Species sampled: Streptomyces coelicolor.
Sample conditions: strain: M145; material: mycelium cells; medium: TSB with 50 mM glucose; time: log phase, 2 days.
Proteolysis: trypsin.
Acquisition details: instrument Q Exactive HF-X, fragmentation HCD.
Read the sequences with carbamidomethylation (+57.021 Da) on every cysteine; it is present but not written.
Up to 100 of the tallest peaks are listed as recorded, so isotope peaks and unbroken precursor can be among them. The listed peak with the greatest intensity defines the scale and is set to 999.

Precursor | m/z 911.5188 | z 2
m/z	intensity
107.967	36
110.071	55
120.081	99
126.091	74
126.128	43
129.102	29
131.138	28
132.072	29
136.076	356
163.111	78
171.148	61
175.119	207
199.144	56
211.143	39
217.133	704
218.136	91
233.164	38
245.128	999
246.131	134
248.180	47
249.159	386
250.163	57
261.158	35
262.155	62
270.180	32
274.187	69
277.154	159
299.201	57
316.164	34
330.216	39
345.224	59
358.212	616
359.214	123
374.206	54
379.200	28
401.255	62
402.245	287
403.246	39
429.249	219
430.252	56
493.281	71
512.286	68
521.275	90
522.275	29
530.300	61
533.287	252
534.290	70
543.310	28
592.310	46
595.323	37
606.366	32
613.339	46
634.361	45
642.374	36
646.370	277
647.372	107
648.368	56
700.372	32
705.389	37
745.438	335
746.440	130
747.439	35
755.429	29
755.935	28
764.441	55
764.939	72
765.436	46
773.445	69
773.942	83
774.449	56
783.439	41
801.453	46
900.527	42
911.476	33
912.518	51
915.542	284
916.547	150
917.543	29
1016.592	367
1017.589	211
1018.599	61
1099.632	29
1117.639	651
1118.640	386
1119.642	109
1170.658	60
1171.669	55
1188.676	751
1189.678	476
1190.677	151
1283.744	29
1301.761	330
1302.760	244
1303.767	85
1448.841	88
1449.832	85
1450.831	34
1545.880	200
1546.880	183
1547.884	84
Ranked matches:
1. YLPFLATTK[Acetyl]VLMGAVR [99%]
PTMs: acetylation on K9; Formula: C86H140N20O21S; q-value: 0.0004; Source protein: Adenylosuccinate lyase (purB, Q8CK34); Protein positions: 371-386; Observed mass: 1821.023 Da
Explained peaks: {"120.08": "F immonium", "126.09": "K(ac)-17 immonium", "136.08": "Y immonium", "175.12": "y(1)", "211.14": "int LP", "217.13": "int PF-28", "218.14": "int PF-28 M+1", "233.16": "int FL-28", "245.13": "int PF", "246.13": "int PF M+1", "249.16": "a(2)", "250.16": "a(2) M+1", "261.16": "int FL", "270.18": "int K[Acetyl]V", "274.19": "y(2)", "277.15": "b(2)", "345.22": "y(3)", "358.21": "int LPF", "359.21": "int LPF M+1", "374.21": "b(3)", "402.25": "y(4)", "403.25": "y(4) M+1", "429.25": "int PFLA", "430.25": "int PFLA M+1", "493.28": "a(4)", "521.28": "b(4)", "522.28": "b(4) M+1", "530.30": "b(9)-18^2", "533.29": "y(5)", "534.29": "y(5) M+1", "606.37": "a(5)", "634.36": "b(5)", "642.37": "y(12)-18^2", "646.37": "y(6)", "647.37": "y(6) M+1", "705.39": "b(6)", "745.44": "y(7)", "746.44": "y(7) M+1", "747.44": "y(7) M+2", "764.44": "y(14)-18^2", "764.94": "y(14)-18^2 M+1", "765.44": "y(14)-18^2 M+2", "773.45": "y(14)^2", "773.94": "y(14)^2 M+1", "774.45": "y(14)^2 M+2", "915.54": "y(8)", "916.55": "y(8) M+1", "917.54": "y(8) M+2", "1016.59": "y(9)", "1017.59": "y(9) M+1", "1018.60": "y(9) M+2", "1099.63": "y(10)-18", "1117.64": "y(10)", "1118.64": "y(10) M+1", "1119.64": "y(10) M+2", "1170.66": "y(11)-18", "1171.67": "y(11)-18 M+1", "1188.68": "y(11)", "1189.68": "y(11) M+1", "1190.68": "y(11) M+2", "1283.74": "y(12)-18", "1301.76": "y(12)", "1302.76": "y(12) M+1", "1303.77": "y(12) M+2", "1545.88": "y(14)", "1546.88": "y(14) M+1", "1547.88": "y(14) M+2"}